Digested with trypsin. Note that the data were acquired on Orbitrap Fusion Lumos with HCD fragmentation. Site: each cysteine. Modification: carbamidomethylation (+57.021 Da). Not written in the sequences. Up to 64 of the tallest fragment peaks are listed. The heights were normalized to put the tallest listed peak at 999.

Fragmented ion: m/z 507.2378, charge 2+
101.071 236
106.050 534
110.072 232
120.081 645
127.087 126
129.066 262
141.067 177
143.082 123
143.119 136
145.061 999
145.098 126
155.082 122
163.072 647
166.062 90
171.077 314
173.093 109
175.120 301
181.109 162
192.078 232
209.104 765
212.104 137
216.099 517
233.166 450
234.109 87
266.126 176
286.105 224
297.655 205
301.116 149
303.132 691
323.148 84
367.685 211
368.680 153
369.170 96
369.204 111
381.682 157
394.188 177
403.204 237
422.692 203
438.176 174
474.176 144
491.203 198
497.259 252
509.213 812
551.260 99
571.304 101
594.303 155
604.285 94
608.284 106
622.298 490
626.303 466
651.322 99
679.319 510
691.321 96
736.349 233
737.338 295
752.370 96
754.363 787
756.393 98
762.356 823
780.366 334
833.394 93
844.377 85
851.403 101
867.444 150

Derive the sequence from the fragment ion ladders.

With a charge of 2+, the precursor at m/z 507.2378 amounts to 1012.461 Da as a neutral molecule.

y-ion ladder, read starting at the C-terminus, from H2O plus a proton (19.018):
y1 106.050: +87.032 = S
y2 163.072: +57.022 = G
y3 234.109: +71.037 = A
The whole peptide (MH+) lies 779.36 above the last y ion, matching a gap that this step does not resolve

b series, reading in from the N-terminus, initial value a proton (1.007):
b2 209.104: +208.097 = perhaps A + H (order unknown)
b3 266.126: +57.022 = G
b4 394.188: +128.062 = Q
b5 509.213: +115.025 = D
b6 622.298: +113.085 = L/I
b7 679.319: +57.021 = G
b8 780.366: +101.047 = T
b9 851.403: +71.037 = A
What is left from the last b ion to MH+ less water: 144.05 = perhaps G + S (order unknown)

What the steps support is <gap 208.097>GQDLGTAGS; they leave the rest open. Any L could be I.

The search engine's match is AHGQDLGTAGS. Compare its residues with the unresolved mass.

208.097 = AH (calculated 208.096)
Total: 1012.457 Da calculated, 1012.461 Da from the precursor.

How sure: 99%
Interpreted peaks: 101.071 = immonium Q, 106.050 = y1, 110.072 = immonium H, 129.066 = internal AG, 145.061 = y2-H2O, 145.098 = internal TA-CO, 155.082 = internal TA-H2O, 163.072 = y2, 173.093 = internal TA, 181.109 = a2, 209.104 = b2, 216.099 = y3-H2O, 234.109 = y3, 266.126 = b3, 301.116 = internal GQD, 323.148 = internal HGQ, 381.682 = b8-H2O 2+, 394.188 = b4, 438.176 = internal HGQD, 491.203 = b5-H2O, 509.213 = b5, 594.303 = a6, 604.285 = b6-H2O, 622.298 = b6, 651.322 = a7, 679.319 = b7, 752.370 = a8, 762.356 = b8-H2O, 780.366 = b8, 833.394 = b9-H2O, 851.403 = b9